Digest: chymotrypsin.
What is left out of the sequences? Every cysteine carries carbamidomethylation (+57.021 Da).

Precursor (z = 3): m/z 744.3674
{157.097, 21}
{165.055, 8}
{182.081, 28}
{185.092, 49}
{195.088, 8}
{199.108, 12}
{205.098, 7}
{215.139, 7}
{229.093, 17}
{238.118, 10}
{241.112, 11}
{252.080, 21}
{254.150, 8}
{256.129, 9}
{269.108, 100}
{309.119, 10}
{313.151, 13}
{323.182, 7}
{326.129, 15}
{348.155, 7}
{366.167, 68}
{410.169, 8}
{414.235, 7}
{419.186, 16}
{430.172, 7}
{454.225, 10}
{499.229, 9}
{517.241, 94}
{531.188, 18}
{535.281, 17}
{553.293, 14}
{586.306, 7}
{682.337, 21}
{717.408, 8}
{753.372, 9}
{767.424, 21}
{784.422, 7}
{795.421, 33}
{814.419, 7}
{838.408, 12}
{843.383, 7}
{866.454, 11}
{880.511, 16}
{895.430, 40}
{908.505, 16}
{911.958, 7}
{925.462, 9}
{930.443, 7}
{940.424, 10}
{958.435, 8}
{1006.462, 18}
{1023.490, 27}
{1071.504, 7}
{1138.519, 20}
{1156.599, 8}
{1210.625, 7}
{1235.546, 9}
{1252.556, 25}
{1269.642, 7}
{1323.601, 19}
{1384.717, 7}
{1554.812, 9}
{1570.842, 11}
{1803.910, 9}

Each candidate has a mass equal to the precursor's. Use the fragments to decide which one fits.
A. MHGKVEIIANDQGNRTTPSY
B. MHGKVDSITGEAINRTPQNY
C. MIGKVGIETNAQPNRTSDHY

The answer is A, MHGKVEIIANDQGNRTTPSY. b and y ions matched: 15 for A, 6 for B and 1 for C.

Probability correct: 0.99
Interpreted peaks: 182.081 y1 | 366.167 y3 | 838.408 y7 | 895.430 y8 | 1023.490 y9 | 1138.519 y10 | 1252.556 y11 | 1323.601 y12 | 269.108 b2 | 326.129 b3 | 454.225 b4 | 553.293 b5 | 682.337 b6 | 795.421 b7 | 908.505 b8 | 348.155 y3-H2O | 1006.462 y9-NH3 | 535.281 b5-H2O | 241.112 a2 | 767.424 a7 | 880.511 a8 | 157.097 internal PS-CO | 185.092 internal PS | 195.088 internal HG | 199.108 internal TP | 323.182 internal HGK | 414.235 internal GKVE